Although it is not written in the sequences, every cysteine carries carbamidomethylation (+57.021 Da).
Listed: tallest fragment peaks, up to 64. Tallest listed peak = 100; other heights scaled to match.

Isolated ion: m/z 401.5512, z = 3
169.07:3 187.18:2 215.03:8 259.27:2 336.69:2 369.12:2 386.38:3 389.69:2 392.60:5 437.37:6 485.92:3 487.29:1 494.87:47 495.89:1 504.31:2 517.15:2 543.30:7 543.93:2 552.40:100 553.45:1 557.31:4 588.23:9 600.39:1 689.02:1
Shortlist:
  VDDNIETIRK (99%)
Theoretical neutral mass: 1201.6303 Da | Mass error: +1.2 ppm | Measured neutral mass: 1201.632 Da | Order taken from the database: N4-I5, T7-K10
Fragment annotation: 215.03 [b2]; 259.27 [y4²⁺]; 437.37 [y7²⁺]; 485.92 [y8-H2O²⁺]; 494.87 [y8²⁺]; 543.30 [y9-H2O²⁺]; 552.40 [y9²⁺]; 557.31 [b5]

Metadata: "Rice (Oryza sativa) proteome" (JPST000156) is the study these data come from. The sample analysed here came from Oryza sativa. Experimental condition: material: undifferentiated cultured cells; extract: tryptic digest; fraction: SCX fraction 2. The peptides result from digestion with trypsin. Measured on LTQ Orbitrap. Fragment tolerance: 0.5 m/z.